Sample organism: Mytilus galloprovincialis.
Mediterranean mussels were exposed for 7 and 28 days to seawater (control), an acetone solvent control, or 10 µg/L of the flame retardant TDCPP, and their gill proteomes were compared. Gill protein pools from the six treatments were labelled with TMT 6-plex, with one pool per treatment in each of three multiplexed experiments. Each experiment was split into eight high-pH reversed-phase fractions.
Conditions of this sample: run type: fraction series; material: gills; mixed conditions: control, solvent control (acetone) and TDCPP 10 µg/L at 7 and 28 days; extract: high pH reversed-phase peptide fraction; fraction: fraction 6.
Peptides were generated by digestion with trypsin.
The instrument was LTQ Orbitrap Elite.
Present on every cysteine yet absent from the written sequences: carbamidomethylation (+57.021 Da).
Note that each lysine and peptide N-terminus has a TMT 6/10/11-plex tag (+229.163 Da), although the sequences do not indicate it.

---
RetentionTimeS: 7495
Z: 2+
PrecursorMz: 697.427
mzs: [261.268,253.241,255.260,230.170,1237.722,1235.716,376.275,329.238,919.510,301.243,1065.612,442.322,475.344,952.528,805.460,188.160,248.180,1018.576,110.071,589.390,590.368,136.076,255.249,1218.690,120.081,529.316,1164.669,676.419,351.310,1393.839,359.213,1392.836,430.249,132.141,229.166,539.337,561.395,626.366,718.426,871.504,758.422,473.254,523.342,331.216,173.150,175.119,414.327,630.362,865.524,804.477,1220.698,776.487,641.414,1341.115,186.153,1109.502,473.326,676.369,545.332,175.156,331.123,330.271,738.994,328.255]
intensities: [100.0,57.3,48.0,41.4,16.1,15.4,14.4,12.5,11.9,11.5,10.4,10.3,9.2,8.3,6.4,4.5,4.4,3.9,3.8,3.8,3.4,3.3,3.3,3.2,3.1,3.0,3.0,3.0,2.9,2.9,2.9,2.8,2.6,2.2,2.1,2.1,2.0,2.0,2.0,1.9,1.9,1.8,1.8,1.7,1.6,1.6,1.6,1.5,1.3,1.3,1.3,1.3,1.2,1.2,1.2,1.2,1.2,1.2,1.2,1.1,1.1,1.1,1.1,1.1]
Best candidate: VLFSQDVK (99%)
Molecular formula: C59[13C]8H110N12[15N]2O17
Matched intensity: 35%
Bonds covered: 7 of 7
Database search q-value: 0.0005
Organism: Mytilus galloprovincialis
Order taken from the database: none
Peak identities: 120.081 is imm(F), 230.170 is whole tag, 301.243 is a(1), 329.238 is b(1), 331.123 is internal SQD, 376.275 is y(1), 414.327 is a(2), 442.322 is b(2), 475.344 is y(2), 561.395 is a(3), 589.390 is b(3), 590.368 is y(3), 676.419 is b(4), 718.426 is y(4), 776.487 is a(5), 804.477 is b(5), 805.460 is y(5), 919.510 is b(6), 952.528 is y(6), 1018.576 is b(7), 1065.612 is y(7), 1393.839 is p